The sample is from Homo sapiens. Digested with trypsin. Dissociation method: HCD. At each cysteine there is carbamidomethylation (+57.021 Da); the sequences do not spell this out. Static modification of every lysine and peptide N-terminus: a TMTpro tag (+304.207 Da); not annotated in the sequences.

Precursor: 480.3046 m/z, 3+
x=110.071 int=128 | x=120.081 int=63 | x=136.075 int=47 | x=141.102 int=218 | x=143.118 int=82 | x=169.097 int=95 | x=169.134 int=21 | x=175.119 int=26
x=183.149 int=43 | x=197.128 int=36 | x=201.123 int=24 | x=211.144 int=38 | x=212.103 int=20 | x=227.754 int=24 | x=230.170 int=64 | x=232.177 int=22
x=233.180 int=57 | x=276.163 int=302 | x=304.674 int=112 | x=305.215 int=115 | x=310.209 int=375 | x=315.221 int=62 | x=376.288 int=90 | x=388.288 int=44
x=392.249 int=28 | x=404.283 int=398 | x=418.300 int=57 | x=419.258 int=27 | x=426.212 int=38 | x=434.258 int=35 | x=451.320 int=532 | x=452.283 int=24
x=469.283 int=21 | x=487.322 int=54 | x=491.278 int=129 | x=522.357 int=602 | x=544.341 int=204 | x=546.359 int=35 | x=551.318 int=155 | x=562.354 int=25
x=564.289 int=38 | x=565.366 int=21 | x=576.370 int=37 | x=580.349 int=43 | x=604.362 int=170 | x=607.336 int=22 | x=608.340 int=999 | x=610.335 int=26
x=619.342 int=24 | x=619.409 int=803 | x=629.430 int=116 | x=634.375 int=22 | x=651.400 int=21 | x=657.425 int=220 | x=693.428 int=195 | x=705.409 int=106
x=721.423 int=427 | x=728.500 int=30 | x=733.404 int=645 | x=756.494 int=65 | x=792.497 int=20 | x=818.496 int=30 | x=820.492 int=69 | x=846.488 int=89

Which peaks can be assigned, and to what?
451.320 y1, 522.357 y2, 619.409 y3, 310.209 y3(2+), 404.283 b1, 551.318 b2, 608.340 b3, 721.423 b4, 820.492 b5, 487.322 b2-64, 544.341 b3-64, 657.425 b4-64, 756.494 b5-64, 376.288 a1, 580.349 a3, 693.428 a4, 792.497 a5, 141.102 int(PA-28), 169.097 int(PA), 169.134 int(VP-28), 197.128 int(VP), 305.215 whole tag

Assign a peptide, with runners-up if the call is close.
VM(+15.99)GLVPAK
Estimated confidence: almost certain

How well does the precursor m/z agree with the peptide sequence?
Taking 480.3031 as the calculated m/z, the error equals +3.1 ppm.

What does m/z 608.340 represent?
m/z 608.340: b3, the first 3 residues (VMG), charge 1+.

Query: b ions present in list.
b1, b2, b3, b4 and b5.